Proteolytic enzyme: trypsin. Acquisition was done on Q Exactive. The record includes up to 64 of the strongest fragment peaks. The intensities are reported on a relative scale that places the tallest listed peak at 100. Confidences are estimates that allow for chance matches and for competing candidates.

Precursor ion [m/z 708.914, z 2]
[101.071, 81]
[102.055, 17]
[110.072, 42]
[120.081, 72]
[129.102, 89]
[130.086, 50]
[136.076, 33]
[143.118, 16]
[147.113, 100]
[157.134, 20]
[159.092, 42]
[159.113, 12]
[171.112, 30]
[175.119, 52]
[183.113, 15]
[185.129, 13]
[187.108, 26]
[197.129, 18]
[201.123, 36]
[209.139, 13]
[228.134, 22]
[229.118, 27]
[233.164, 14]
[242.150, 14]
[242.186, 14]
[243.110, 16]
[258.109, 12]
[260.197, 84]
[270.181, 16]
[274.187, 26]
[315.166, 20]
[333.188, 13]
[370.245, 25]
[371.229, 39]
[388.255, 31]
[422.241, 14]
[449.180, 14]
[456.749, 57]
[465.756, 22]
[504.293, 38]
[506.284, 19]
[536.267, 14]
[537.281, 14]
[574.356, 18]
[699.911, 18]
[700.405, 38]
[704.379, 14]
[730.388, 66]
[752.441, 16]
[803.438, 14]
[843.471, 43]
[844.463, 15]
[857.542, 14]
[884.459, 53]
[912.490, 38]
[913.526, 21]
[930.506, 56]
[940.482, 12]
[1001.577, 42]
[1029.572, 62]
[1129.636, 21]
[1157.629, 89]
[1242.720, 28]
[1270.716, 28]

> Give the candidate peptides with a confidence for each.
1. RTVFPEISVQLK (confidence 99%)

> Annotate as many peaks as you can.
147.113 y1
129.102 y1-H2O
1157.629 b10
260.197 y2
101.071 immonium Q
120.081 immonium F
730.388 b6
1029.572 b9
456.749 b8-H2O^2
930.506 b8
130.086 y1-NH3
843.471 b7
1001.577 a9
371.229 y3-NH3
504.293 b4
700.405 parent-NH3^2
912.490 b8-H2O
201.123 int(TV)
388.255 y3
1242.720 a11
1270.716 b11
187.108 int(SV)
370.245 y3-H2O
228.134 int(VQ)
465.756 b8^2
1129.636 a10
913.526 y8
315.166 int(SVQ)
506.284 b9-H2O^2
699.911 parent-H2O^2
574.356 y5
102.055 immonium E
183.113 int(TV-H2O)
242.186 y2-H2O
242.150 int(QL)
422.241 b7^2
159.113 int(SV-CO)

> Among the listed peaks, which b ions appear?
b4, b6, b7, b8, b9, b10 and b11.